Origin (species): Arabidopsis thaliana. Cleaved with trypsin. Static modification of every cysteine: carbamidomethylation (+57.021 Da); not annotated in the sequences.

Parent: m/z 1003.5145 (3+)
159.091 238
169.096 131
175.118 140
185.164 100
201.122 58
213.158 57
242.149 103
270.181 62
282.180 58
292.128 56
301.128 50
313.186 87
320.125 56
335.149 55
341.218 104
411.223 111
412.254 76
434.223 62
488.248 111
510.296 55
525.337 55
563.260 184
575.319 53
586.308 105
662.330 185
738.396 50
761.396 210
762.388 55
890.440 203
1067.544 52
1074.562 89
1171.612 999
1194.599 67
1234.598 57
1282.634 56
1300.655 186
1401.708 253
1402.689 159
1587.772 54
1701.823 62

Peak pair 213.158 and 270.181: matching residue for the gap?
The gap is 57.023, which matches glycine (G), residue mass 57.021.

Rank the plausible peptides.
VIGALAYGTGYGALNWTEPALEVVEVCR, probability 0.99

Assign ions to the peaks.
immonium W at 159.091 | internal PA at 169.096 | y1 at 175.118 | a2 at 185.164 | b2 at 213.158 | internal IGA at 242.149 | b3 at 270.181 | internal PAL at 282.180 | internal AYG at 292.128 | internal NW at 301.128 | internal GALA at 313.186 | y2 at 335.149 | b4 at 341.218 | internal EPAL at 411.223 | y3 at 434.223 | b6 at 525.337 | y4 at 563.260 | y10(2+) at 586.308 | y5 at 662.330 | y6 at 761.396 | y7 at 890.440 | y9 at 1074.562 | y10 at 1171.612 | b13 at 1194.599 | y11-H2O at 1282.634 | y11 at 1300.655 | y12 at 1401.708 | y13 at 1587.772 | y14 at 1701.823

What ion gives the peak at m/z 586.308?
Peak m/z 586.308 -> y10(2+): the last 10 residues (PALEVVEVCR), charge 2+.

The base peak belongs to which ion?
Ion: y10. m/z: 1171.612. Corresponds to the last 10 residues (PALEVVEVCR), charge 1+.

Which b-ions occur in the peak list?
b2, b3, b4, b6 and b13.

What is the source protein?
Protein TPLATE (TPLATE, F4J8D3), residues 485 to 512; number of other genes with the same peptide: 1.